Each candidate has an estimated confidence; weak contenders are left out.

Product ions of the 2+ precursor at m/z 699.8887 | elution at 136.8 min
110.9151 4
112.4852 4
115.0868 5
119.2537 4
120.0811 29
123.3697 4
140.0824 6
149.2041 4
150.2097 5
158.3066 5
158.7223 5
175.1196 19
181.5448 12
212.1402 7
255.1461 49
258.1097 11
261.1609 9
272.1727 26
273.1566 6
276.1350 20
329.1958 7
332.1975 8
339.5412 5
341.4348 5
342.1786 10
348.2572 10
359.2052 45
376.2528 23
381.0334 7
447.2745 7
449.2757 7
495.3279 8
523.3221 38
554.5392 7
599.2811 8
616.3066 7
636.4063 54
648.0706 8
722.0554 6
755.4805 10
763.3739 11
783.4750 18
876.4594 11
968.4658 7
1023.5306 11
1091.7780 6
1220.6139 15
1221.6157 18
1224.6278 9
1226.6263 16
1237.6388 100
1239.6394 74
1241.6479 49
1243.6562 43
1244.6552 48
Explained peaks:
imm(F): 120.0811
y1: 175.1196
y2-17: 255.1461
y2: 272.1727
y3-17: 342.1786
a1: 348.2572
y3: 359.2052
b1: 376.2528
a2: 495.3279
b2: 523.3221
y5-17: 599.2811
y5: 616.3066
b3: 636.4063
a4: 755.4805
y6: 763.3739
b4: 783.4750
y7: 876.4594
y8: 1023.5306
Assignment: [TMTpro]-AFLFQESPR
Probability correct: 0.99
PTMs: a TMTpro tag on the N-terminus; Formula: C59[13C]7H100N14[15N]2O17; Share of listed intensity explained: 41%; Protein: Protein kinase C-binding protein NELL2 (Nell2, Q61220); Order not shown by the fragments: Q5-E6

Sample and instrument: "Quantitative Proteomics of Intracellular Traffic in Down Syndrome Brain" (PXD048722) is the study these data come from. Derived from Mus musculus. Sample conditions: strain: Ts65Dn x B6C3F1 offspring; material: cerebral cortex synaptic fraction; extract: Triton-insoluble synaptic fraction. Peptides were produced with trypsin as the protease. The experiment used Orbitrap Fusion as its mass spectrometer.